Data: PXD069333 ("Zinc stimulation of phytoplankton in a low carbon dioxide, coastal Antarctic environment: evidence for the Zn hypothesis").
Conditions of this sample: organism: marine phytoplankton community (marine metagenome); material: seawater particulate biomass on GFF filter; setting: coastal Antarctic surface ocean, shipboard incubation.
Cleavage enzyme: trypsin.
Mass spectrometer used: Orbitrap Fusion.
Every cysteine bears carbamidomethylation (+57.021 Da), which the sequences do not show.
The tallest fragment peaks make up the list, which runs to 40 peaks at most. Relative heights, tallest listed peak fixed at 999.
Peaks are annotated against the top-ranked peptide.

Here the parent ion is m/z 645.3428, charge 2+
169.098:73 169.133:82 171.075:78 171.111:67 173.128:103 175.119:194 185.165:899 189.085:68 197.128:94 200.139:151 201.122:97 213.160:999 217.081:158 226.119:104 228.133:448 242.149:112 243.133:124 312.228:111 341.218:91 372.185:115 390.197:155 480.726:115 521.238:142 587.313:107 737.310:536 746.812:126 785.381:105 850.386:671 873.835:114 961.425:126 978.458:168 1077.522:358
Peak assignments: 213.160 (b2), 185.165 (a2), 850.386 (y7), 737.310 (y6), 228.133 (internal-VQ), 1077.522 (y9), 978.458 (y8), 217.081 (internal-SE), 390.197 (y3), 200.139 (internal-VQ-CO), 521.238 (y4), 961.425 (y8-NH3), 372.185 (y3-H2O), 480.726 (y8-H2O^2), 242.149 (internal-QL), 312.228 (b3), 173.128 (internal-LS-CO), 201.122 (internal-LS), 341.218 (internal-LVQ), 189.085 (internal-SE-CO)
First choice: VLVQLSEMQDK
Reliability: near certain, 99%
Elemental formula: C55H96N14O19S; Calculated monoisotopic mass: 1288.6697 Da; Intensity explained: 82%; Bonds covered: 6 of 10; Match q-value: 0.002; Stretches of unproven order: V1-L2, S6-E7, Q9-K11